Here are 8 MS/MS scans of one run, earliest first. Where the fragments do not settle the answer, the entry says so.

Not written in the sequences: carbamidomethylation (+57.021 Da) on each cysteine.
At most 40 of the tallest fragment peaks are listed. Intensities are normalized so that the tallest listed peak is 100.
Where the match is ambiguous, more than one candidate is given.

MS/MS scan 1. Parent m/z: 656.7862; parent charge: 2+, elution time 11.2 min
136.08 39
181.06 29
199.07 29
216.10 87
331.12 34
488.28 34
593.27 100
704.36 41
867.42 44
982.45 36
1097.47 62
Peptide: SQDDYSEGGGAVK
Estimated probability: 90%
Peak assignments:
mz,ion
136.08,Y immonium
199.07,b2-NH3
216.10,b2
331.12,b3
488.28,y6
704.36,y8
867.42,y9
982.45,y10
1097.47,y11

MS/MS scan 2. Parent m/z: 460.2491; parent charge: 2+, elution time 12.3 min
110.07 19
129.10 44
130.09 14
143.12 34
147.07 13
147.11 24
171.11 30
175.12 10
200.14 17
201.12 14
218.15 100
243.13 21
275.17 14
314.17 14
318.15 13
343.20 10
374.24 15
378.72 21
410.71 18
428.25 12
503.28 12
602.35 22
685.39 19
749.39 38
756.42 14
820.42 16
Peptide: VAM(ox)VEVQK
Estimated probability: 99%
Peak assignments:
mz,ion
129.10,y1-H2O
130.09,y1-NH3
143.12,a2
147.11,y1
171.11,b2
275.17,y2
318.15,b3
374.24,y3
378.72,y7-CH4SO^2
410.71,y7^2
428.25,precursor-CH4SO^2
503.28,y4
602.35,y5
685.39,y6-CH4SO
749.39,y6
756.42,y7-CH4SO
820.42,y7

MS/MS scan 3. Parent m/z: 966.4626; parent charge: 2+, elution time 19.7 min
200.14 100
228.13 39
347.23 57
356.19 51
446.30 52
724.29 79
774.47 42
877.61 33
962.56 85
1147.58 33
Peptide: NLQGENEEEDSGAIVTVK
Estimated probability: 90%
Peak assignments:
mz,ion
200.14,a2
228.13,b2
347.23,y3
356.19,b3
446.30,y4
774.47,y8
1147.58,y11

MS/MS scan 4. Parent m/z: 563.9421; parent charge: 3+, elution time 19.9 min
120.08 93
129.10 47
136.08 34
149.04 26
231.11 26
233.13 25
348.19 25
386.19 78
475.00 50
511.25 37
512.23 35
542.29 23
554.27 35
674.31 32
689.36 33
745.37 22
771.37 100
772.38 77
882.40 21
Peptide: KQAVDFTEPYYSNK
Estimated probability: 90%
Peak assignments:
mz,ion
120.08,b2-H2O^2
129.10,y1-H2O
136.08,Y immonium
348.19,y3
386.19,y6^2
511.25,y4
542.29,b5
674.31,y5
689.36,b6
771.37,y6
882.40,y7-H2O

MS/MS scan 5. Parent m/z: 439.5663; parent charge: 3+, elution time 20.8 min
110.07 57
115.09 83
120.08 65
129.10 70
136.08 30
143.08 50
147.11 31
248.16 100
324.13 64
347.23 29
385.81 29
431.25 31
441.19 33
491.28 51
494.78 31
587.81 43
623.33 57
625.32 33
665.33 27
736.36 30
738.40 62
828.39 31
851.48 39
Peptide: AAGEHIIDYVTK
Estimated probability: 99%
Peak assignments:
mz,ion
110.07,H immonium
115.09,a2
129.10,y1-H2O
136.08,Y immonium
143.08,b2
147.11,y1
248.16,y2
324.13,int. GEH
347.23,y3
494.78,y8^2
587.81,y10^2
623.33,y11^2
625.32,y5
738.40,y6
851.48,y7

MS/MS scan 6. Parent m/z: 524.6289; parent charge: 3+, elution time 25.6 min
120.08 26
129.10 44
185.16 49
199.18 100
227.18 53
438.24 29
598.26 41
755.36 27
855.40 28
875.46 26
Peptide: LLLLDEPM(ox)GALDKK
Estimated probability: 60%
Peak assignments:
mz,ion
129.10,y1-H2O
199.18,a2
227.18,b2
438.24,y8^2
875.46,y8

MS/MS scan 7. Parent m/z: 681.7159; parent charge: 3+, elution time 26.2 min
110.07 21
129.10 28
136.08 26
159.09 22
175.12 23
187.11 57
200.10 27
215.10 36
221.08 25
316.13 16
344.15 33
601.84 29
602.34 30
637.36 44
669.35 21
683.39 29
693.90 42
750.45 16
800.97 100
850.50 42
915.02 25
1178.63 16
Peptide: DVEVTLLAPQAELHVRPR
Estimated probability: 90%
Peak assignments:
mz,ion
110.07,H immonium
175.12,y1
187.11,a2
200.10,int. QA
215.10,b2
344.15,b3
601.84,y10^2
602.34,y10^2 13C
637.36,y11^2
693.90,y12^2
750.45,y13^2
800.97,y14^2
850.50,y15^2
915.02,y16^2

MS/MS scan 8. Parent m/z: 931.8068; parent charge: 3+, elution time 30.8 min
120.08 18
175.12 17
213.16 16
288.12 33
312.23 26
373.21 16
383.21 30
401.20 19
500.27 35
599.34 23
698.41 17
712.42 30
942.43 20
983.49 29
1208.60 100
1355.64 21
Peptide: ATDIVVLVVAADDGVM(ox)PQTAEAIDHAR
Estimated probability: 90%
Peak assignments:
mz,ion
175.12,y1
213.16,int. IV
288.12,b3
312.23,int. IVV
373.21,a4
383.21,y3
401.20,b4
500.27,b5
599.34,b6
712.42,b7
942.43,y18^2
983.49,y9
1208.60,y11
1355.64,y12

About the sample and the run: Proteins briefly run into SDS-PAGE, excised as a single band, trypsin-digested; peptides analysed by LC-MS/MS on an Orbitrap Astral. Digest: trypsin. Data acquired on Orbitrap Astral.